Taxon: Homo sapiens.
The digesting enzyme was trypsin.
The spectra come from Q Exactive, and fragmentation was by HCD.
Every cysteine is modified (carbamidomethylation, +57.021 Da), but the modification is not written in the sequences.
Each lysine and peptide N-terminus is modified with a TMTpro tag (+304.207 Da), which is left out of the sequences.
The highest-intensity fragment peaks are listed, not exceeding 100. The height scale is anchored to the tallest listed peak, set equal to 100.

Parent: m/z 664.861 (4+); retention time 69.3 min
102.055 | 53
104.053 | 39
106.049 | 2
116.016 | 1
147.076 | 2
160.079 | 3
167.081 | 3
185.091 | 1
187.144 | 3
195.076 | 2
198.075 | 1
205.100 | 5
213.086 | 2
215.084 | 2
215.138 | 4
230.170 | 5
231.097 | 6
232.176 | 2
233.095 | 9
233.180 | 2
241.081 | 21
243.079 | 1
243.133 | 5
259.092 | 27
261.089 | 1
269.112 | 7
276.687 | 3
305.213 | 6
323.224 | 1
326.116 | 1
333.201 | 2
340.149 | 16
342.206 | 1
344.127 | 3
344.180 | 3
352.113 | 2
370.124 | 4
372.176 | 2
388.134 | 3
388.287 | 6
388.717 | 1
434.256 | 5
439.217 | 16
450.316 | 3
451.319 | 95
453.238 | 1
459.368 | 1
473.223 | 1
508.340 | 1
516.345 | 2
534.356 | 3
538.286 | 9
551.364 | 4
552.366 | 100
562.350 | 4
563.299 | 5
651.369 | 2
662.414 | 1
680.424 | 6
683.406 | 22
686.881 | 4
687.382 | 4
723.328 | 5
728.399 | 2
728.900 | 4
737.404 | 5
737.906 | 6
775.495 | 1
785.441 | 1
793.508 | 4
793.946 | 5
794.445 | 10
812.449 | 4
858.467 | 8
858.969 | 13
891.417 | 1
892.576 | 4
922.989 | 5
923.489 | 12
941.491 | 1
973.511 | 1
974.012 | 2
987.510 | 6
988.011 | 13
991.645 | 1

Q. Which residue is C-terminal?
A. Lysine, symbol K.

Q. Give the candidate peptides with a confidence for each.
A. EECPAVRLITLEEEMTK (prob. 0.99)

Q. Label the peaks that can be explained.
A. 102.055 (E immonium), 104.053 (M immonium), 187.144 (int. IT-CO), 205.100 (int. MT-CO), 215.084 (int. MT-H2O), 215.138 (int. IT), 231.097 (int. EE-CO), 233.095 (int. MT), 241.081 (int. EE-H2O), 243.079 (int. EM-H2O), 243.133 (int. LE), 259.092 (int. EE), 261.089 (int. EM), 276.687 (y2^2), 305.213 (cleaved tag), 333.201 (y3-H2O^2), 342.206 (y3^2), 344.180 (int. TLE), 370.124 (int. EEE-H2O), 372.176 (int. LEE), 388.134 (int. EEE), 434.256 (b1), 451.319 (y1), 473.223 (int. TLEE), 534.356 (y2-H2O), 552.366 (y2), 563.299 (b2), 683.406 (y3), 686.881 (b9^2), 687.382 (b9^2 iso1), 723.328 (b3), 728.399 (b10-H2O^2), 737.404 (b10^2), 737.906 (b10^2 iso1), 785.441 (b11-NH3^2), 793.946 (b11^2), 794.445 (y4-H2O), 812.449 (y4), 858.467 (b12^2), 858.969 (b12^2 iso1), 891.417 (b5), 922.989 (b13^2), 923.489 (y5-H2O), 941.491 (y5), 987.510 (b14^2), 988.011 (b14^2 iso1)

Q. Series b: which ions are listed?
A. b1, b2, b3, b5, b9, b10, b11, b12, b13 and b14.

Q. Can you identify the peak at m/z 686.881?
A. m/z 686.881 represents b9^2, namely the first 9 residues (EECPAVRLI), charge 2+.